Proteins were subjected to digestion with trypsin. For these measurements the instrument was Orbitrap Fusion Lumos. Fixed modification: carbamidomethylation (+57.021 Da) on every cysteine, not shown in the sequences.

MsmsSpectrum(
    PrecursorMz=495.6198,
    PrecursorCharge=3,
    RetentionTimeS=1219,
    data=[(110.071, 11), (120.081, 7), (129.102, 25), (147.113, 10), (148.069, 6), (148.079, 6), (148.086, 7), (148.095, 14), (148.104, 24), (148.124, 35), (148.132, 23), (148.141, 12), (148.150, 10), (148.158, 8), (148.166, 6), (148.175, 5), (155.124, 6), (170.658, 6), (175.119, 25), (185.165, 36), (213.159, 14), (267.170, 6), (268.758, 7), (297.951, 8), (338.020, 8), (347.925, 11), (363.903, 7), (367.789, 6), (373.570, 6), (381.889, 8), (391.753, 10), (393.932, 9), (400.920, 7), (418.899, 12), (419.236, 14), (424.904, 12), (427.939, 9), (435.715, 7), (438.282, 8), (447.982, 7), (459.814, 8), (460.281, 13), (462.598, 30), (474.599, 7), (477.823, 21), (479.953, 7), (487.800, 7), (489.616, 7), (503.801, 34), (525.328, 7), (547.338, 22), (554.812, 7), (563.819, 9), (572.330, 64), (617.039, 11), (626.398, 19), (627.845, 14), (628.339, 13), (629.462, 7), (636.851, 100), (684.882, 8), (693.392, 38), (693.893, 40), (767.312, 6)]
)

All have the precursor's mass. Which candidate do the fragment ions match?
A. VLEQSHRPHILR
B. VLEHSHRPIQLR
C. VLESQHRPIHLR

Candidate B.

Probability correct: 0.99
Identified fragments: 636.851 -> y10²⁺, 572.330 -> y9²⁺, 693.893 -> y11²⁺ isotope, 693.392 -> y11²⁺, 185.165 -> a2, 503.801 -> y8²⁺, 462.598 -> y11³⁺, 175.119 -> y1, 626.398 -> y5, 627.845 -> y10-H2O²⁺, 213.159 -> b2, 460.281 -> y7²⁺, 628.339 -> y10-NH3²⁺, 424.904 -> y10³⁺, 110.071 -> imm. H, 391.753 -> y6²⁺, 563.819 -> y9-NH3²⁺, 381.889 -> y9³⁺, 684.882 -> y11-NH3²⁺, 489.616 -> parent-H2O³⁺